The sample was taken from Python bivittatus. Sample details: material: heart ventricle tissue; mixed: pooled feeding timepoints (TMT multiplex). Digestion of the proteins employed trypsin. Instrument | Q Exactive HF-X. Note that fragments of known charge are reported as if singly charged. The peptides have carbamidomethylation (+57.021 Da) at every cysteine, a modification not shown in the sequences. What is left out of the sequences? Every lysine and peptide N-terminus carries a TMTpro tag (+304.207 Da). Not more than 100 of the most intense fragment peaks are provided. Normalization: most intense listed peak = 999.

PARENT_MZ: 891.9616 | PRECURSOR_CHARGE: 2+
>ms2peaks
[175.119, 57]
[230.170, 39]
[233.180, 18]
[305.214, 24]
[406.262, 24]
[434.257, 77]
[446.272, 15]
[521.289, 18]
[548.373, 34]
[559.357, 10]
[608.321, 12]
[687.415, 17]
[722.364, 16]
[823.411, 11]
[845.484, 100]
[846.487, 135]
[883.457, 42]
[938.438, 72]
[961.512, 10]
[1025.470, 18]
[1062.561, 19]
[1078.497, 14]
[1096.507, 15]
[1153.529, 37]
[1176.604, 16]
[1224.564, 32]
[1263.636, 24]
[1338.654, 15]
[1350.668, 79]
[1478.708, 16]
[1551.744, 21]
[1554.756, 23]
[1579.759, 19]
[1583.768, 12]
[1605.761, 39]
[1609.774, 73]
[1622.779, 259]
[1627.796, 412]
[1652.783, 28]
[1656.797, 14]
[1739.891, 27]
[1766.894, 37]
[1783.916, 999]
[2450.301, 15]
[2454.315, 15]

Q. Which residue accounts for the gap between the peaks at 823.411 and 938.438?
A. Observed difference: 115.027. Matching residue: aspartate (D). Residue mass: 115.027.

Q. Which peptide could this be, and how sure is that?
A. ESSNTDSAGALGTLR
Certainty: confident, 99%

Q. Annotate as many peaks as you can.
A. 845.484 y_9 | 434.257 b_1 | 938.438 b_6 | 175.119 y_1 | 1153.529 b_9 | 1224.564 b_10 | 305.214 intact tag | 406.262 a_1 | 521.289 b_2 | 1025.470 b_7 | 687.415 y_7 | 722.364 b_4 | 446.272 y_4 | 1096.507 b_8 | 1078.497 b_8-H2O | 608.321 b_3 | 823.411 b_5 | 559.357 y_5

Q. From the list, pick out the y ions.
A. y1, y4, y5, y7 and y9.

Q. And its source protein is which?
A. Nitric oxide synthase 3 (LOC103065136, A0A9F5N1N2), residues 613 to 627.

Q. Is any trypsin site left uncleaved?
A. No missed cleavages.

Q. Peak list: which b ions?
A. b1, b2, b3, b4, b5, b6, b7, b8, b9 and b10.